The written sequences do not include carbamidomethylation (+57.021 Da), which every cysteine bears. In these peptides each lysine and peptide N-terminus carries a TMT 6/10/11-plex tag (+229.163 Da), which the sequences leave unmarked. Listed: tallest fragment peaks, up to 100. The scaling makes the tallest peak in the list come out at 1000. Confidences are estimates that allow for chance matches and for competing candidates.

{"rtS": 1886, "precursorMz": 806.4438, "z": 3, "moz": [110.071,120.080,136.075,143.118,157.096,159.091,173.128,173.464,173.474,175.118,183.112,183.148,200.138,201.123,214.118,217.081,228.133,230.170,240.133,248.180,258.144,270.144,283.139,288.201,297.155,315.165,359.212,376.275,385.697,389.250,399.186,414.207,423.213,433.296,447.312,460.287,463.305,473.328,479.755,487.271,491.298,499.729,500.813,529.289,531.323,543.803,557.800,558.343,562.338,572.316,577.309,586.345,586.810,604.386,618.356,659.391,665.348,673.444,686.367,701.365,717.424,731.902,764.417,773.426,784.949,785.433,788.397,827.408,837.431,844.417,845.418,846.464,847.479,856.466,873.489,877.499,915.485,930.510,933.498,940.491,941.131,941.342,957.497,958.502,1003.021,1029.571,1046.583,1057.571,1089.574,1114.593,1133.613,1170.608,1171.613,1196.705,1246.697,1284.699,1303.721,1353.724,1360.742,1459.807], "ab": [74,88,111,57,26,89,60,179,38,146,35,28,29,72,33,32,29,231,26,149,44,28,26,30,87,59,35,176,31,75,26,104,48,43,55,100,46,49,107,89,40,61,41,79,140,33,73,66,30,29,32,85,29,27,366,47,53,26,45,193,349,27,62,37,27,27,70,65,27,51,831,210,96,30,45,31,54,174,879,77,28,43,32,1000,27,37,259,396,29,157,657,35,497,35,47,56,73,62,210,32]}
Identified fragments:
157.10	internal-VG
173.13	internal-IS-28
175.12	y_1
183.11	internal-IS-18
200.14	internal-QV-28
201.12	internal-IS
214.12	internal-VGG
217.08	internal-SE
228.13	internal-QV
230.17	intact tag
240.13	internal-SGL-18
258.14	internal-SGL
288.20	y_2
315.17	internal-GGIS
359.21	b_1
389.25	y_3
460.29	y_4
487.27	b_2
531.32	y_5
558.34	a_3
618.36	y_6
701.37	b_4
717.42	y_7
788.40	b_5
827.41	b_6-18
845.42	b_6
846.46	y_8
915.49	y_9-18
930.51	a_7
933.50	y_9
940.49	b_7-18
958.50	b_7
1029.57	a_8
1046.58	y_10
1057.57	b_8
1114.59	b_9
1133.61	y_11
1171.61	b_10
1246.70	y_12
1284.70	b_11
1303.72	y_13
1353.72	b_12-18
1360.74	y_14
1459.81	y_15
Interpretation: EQVDSGLVGGISLSEVSAATLR
Est. probability: 90%
Lower-ranked matches: none
Mods: only the fixed ones; Calculated mass: 2416.3012 Da; Mass error: +3.5 ppm; Cleavages seen: 20 of 21; Observed mass: 2416.310 Da

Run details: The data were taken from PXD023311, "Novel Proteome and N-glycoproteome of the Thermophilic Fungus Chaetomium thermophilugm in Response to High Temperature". The sample comes from Thermochaetoides thermophila. Sample details: strain: CGMCC 3.17990; material: mycelium; medium: CCM medium; time: 3 days growth; temperature: 30, 50 and 55 °C mixed in one TMT set; fraction: 18. Proteins were subjected to digestion with trypsin. Instrument: Q Exactive Plus; fragmentation: HCD.